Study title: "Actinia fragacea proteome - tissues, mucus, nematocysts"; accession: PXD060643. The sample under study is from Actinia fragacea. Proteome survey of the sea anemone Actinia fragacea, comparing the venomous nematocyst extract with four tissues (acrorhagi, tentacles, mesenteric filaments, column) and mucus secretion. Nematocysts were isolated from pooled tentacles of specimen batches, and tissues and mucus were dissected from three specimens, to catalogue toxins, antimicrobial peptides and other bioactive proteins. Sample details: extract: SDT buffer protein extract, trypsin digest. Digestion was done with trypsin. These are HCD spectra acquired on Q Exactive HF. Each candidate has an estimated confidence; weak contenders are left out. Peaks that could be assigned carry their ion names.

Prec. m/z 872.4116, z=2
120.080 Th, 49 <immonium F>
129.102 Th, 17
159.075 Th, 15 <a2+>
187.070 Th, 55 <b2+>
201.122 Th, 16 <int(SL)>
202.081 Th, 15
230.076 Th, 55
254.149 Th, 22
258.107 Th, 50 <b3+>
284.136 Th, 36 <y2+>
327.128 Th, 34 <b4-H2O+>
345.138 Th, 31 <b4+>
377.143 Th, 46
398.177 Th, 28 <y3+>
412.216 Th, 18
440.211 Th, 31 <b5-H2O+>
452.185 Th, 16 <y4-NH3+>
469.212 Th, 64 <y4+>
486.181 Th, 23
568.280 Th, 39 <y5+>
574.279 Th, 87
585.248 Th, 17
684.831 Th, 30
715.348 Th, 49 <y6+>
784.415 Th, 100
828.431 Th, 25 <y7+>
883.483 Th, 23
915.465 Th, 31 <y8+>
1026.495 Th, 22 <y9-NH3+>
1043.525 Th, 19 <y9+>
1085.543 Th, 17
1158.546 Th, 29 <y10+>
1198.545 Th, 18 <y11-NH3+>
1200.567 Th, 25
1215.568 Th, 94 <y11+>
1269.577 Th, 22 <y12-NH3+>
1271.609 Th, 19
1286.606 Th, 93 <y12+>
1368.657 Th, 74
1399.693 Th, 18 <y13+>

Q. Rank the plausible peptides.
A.
1) GEASLAGDQSLFVANHQ (almost certain, 99%)

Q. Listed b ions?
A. b2, b3 and b4.